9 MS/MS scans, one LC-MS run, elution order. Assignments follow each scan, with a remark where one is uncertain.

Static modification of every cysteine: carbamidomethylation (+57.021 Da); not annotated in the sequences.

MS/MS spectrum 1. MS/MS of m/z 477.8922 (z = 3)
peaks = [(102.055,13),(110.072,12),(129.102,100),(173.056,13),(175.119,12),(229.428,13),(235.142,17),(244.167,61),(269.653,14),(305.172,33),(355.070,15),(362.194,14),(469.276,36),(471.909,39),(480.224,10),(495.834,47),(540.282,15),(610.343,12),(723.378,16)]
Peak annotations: 244.167 y2 +PK, 469.276 y5 +PGA, 235.142 y5²⁺, 173.056 b2 +DG, 540.282 b6, 129.102 y1-H2O, 269.653 y6-H3PO4²⁺, 305.172 y7-H3PO4²⁺, 723.378 y9-H3PO4, 362.194 y9-H3PO4²⁺
Candidates, best first:
1. DGAKPAAGGAS[Phospho]PGAPK [0.90]
Mods: phosphorylation on S11; Explained intensity: 65%; Bonds covered: 4 of 15; Protein match: Collagen triple helix repeat protein (C03C11.1, Q9XVT6); Protein's organism: Caenorhabditis elegans

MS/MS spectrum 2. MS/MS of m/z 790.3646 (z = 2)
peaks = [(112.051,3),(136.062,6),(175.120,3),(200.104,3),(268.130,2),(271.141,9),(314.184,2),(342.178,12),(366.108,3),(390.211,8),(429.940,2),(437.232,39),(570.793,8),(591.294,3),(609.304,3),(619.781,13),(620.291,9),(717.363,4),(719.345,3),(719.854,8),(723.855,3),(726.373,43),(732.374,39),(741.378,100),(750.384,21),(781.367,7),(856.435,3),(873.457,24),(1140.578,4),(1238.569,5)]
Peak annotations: 175.120 y1 +R, 390.211 y4 +GAS, 873.457 y8, 437.232 y8²⁺, 1238.569 y11 +PST[Phospho], 619.781 y11²⁺, 200.104 b3 +AAG, 271.141 b4 +A, 342.178 b5 +A, 856.435 y8-NH3, 1140.578 y11-H3PO4, 570.793 y11-H3PO4²⁺, 609.304 b8-H3PO4, 314.184 a5, 741.378 prec-H3PO4²⁺, 781.367 prec-H2O²⁺, 366.108 internal-PST[Phospho]
Candidates, best first:
1. AAGAAPST[Phospho]PRTEGASR [0.85]
2. something else [0.15]
Mods: phosphorylation on T8; Explained intensity: 63%; Bonds covered: 6 of 15; Protein match: SWI/SNF Subunit INI1 DNA binding domain-containing protein (snfc-5, Q21831); Protein's organism: Caenorhabditis elegans

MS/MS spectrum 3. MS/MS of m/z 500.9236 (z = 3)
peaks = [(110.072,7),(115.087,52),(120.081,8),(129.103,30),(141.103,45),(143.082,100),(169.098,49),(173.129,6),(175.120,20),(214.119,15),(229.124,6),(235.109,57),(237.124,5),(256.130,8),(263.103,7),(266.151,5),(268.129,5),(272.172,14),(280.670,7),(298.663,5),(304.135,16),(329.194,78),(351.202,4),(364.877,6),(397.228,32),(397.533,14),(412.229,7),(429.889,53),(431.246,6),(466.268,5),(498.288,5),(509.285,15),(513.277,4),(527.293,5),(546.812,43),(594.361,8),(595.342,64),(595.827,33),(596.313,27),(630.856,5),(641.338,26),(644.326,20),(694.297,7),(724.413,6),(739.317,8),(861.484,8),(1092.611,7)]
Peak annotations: 175.120 y1 +R, 329.194 y3 +PG, 304.135 y5²⁺ +PT[Phospho], 694.297 y6 +S, 644.326 y12²⁺, 429.889 y12³⁺, 143.082 b2 +AA, 214.119 b3 +A, 412.229 y4-H3PO4, 509.285 y5-H3PO4, 596.313 y6-H3PO4, 298.663 y6-H3PO4²⁺, 724.413 y7-H3PO4, 498.288 y10-H3PO4²⁺, 1092.611 y11-H3PO4, 546.812 y11-H3PO4²⁺, 595.342 y12-H3PO4²⁺, 630.856 y13-H3PO4²⁺, 115.087 a2, 141.103 internal-AP-CO, 169.098 internal-AP, 256.130 internal-PAS, 266.151 internal-APP, 466.268 internal-PPASL, 594.361 internal-PPASLK
Candidates, best first:
1. AAAPPASLKSPT[Phospho]PGR [0.70]
2. AAAPPASLKS[Phospho]PTPGR [0.25]
Too few site-determining ions to place the modification firmly.
Protein match: Calponin-like protein OV9M (clik-1, Q23050); Protein's organism: Caenorhabditis elegans

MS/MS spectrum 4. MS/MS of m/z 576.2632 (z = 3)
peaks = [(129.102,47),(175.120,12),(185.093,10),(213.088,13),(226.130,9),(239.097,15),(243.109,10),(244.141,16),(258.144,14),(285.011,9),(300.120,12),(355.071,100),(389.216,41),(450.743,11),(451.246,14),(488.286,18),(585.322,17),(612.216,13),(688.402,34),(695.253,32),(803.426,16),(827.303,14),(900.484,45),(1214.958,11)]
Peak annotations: 389.216 y3 +NQK, 488.286 y4 +V, 688.402 y6 +SL, 803.426 y7 +D, 900.484 y8 +P, 450.743 y8²⁺, 244.141 b2 +RS, 612.216 b5 +S[Phospho]SN, 827.303 b7 +TN, 129.102 y1-H2O, 258.144 y2-NH3, 226.130 b2-H2O, 695.253 b6-H2O, 185.093 internal-PD-CO, 213.088 internal-PD, 243.109 internal-NQ, 300.120 internal-PDS
Candidates, best first:
1. RSS[Phospho]SNTNPDSLVNQK [0.50]
2. RS[Phospho]SSNTNPDSLVNQK [0.25]
3. RSSS[Phospho]NTNPDSLVNQK [0.25]
Too few site-determining ions to place the modification firmly.
Protein match: Ras-associating domain-containing protein (lin-33, Q9TYQ5); Protein's organism: Caenorhabditis elegans

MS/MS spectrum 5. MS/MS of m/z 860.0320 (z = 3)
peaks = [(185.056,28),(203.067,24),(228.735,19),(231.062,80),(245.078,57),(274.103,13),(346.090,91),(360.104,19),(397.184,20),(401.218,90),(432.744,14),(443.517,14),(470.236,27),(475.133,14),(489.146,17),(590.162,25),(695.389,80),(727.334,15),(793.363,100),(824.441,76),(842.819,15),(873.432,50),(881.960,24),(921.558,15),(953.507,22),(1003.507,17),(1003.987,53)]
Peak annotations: 401.218 y3 +PER, 793.363 y6 +PKS[Phospho], 397.184 y6²⁺, 873.432 y14²⁺, 231.062 b2 +DD, 346.090 b3 +D, 475.133 b4 +E, 590.162 b5 +D, 470.236 y4-H3PO4, 695.389 y6-H3PO4, 921.558 y8-H3PO4, 824.441 y14-H3PO4²⁺, 1003.507 y17-H3PO4²⁺, 203.067 a2, 245.078 internal-DE, 360.104 internal-DDE, 489.146 internal-DEDE, 727.334 internal-PDEQEK
Candidates, best first:
1. DDDEDENPDEQEKLLPKS[Phospho]PER [0.90]
Mods: phosphorylation on S18; Explained intensity: 80%; Bonds covered: 7 of 20; Protein match: AO13 ankyrin (unc-44, Q17343); Protein's organism: Caenorhabditis elegans

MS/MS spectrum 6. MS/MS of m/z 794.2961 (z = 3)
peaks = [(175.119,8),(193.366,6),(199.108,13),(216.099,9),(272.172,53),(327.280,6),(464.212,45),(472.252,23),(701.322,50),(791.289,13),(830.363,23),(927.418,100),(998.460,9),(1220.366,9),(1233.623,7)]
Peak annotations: 175.119 y1 +R, 272.172 y2 +P, 472.252 y4 +AE, 701.322 y7 +GGD, 830.363 y8 +E, 927.418 y9 +P, 464.212 y9²⁺, 998.460 y10 +A, 216.099 b2 +SQ, 1220.366 b10, 791.289 b7-H3PO4
Candidates, best first:
1. SQFS[Phospho]DDETDDYAPEGGDAEPR [0.70]
2. S[Phospho]QFSDDETDDYAPEGGDAEPR [0.15]
3. SQFSDDET[Phospho]DDYAPEGGDAEPR [0.10]
Too few site-determining ions to place the modification firmly.
Protein match: Acidic leucine-rich nuclear phosphoprotein 32-related protein 1 (F33H2.3, O62220); Protein's organism: Caenorhabditis elegans

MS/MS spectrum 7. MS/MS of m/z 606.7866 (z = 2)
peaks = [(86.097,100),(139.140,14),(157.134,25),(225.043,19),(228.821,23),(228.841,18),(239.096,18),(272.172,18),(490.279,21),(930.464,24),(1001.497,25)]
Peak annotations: 272.172 y2 +PR, 490.279 y4 +FA, 930.464 y8-H3PO4, 1001.497 y9-H3PO4, 157.134 a2, 86.097 L/I immonium
Candidates, best first:
1. IAS[Phospho]EEIFAPR [0.90]
Mods: phosphorylation on S3; Explained intensity: 69%; Bonds covered: 2 of 9; Protein match: Papilin (mlt-11, B9WRT9); Protein's organism: Caenorhabditis elegans

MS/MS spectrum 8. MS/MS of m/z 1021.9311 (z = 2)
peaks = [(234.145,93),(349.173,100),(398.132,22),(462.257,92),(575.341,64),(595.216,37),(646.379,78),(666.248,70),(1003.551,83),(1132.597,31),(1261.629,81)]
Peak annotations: 234.145 y2 +SK, 349.173 y3 +D, 462.257 y4 +L, 575.341 y5 +L, 646.379 y6 +A, 1003.551 y10, 1132.597 y11 +E, 1261.629 y12 +E, 398.132 b5-H2O
Candidates, best first:
1. EGGDGAS[Phospho]GAEEGTAQALLDSK [0.90]
Mods: phosphorylation on S7; Explained intensity: 86%; Bonds covered: 8 of 20; Protein match: Calcium-transporting ATPase (mca-3, O76832); Protein's organism: Caenorhabditis elegans

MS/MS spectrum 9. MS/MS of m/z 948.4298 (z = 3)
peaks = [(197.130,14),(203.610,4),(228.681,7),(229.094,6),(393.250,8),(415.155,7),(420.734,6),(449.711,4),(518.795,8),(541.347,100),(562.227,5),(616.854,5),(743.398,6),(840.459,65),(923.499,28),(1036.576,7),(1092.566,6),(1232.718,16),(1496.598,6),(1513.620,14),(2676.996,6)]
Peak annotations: 541.347 y5, 840.459 y8 +PSD, 420.734 y8²⁺, 415.155 b4, 562.227 b5 +F, 1513.620 b13, 923.499 y9-H3PO4, 1036.576 y10-H3PO4, 518.795 y10-H3PO4²⁺, 616.854 y12-H3PO4²⁺, 1496.598 b13-NH3, 197.130 internal-PV, 229.094 internal-NN
Candidates, best first:
1. DANNFDSDFTKEEPVLT[Phospho]PSDPAVVR [0.90]
Mods: phosphorylation on T17; Explained intensity: 83%; Bonds covered: 5 of 24; Protein match: Protein kinase C-like 1B (pkc-1, P34885); Protein's organism: Caenorhabditis elegans

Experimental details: Biological source: Caenorhabditis elegans. Recorded for this sample: material: whole animals, neuronal proteins labelled by TurboID; genotype: pan-neuronal pkc-1(A160E) gain of function; pan-neuronal TurboID; time: young adult; extract: streptavidin-enriched proteins, phosphopeptides. The protease used was trypsin. Acquired on Q Exactive HF with HCD.